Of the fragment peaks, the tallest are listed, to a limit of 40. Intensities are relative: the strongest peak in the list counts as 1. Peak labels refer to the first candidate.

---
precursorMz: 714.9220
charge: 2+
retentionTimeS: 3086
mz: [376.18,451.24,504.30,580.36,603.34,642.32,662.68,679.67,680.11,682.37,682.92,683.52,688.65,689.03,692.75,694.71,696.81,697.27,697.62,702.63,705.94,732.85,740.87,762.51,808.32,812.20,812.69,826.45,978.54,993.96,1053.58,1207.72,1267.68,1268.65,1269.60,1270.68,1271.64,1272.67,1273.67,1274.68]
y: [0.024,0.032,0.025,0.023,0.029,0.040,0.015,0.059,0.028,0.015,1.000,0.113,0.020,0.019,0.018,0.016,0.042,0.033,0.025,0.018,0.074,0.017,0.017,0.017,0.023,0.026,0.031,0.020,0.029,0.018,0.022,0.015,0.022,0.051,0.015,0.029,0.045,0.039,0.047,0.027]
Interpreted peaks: {"451.24": "y1 +K(+304.21)", "580.36": "y2 +E", "1053.58": "y6", "376.18": "b1 +(+304.21)-A", "504.30": "b2 +Q", "603.34": "b3 +V", "978.54": "b6 +M(+15.99)VE", "705.94": "p-H2O^2"}
Hits:
#1 (+304.21)-AQVM(+15.99)VEK(+304.21) [90%]
Monoisotopic mass: 1427.8303 Da
Mass error: -0.6 ppm
Intensity explained: 12%
Bonds covered: 5 of 6
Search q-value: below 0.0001
Protein's organism: Streptomyces formicae
Neutral mass: 1427.829 Da

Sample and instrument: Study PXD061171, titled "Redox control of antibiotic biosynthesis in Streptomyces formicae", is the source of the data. The material is from Streptomyces formicae. The enzyme used for digestion was trypsin. Precursors were fragmented using CID; instrument: Orbitrap Eclipse. Fragment tolerance: 0.5 m/z.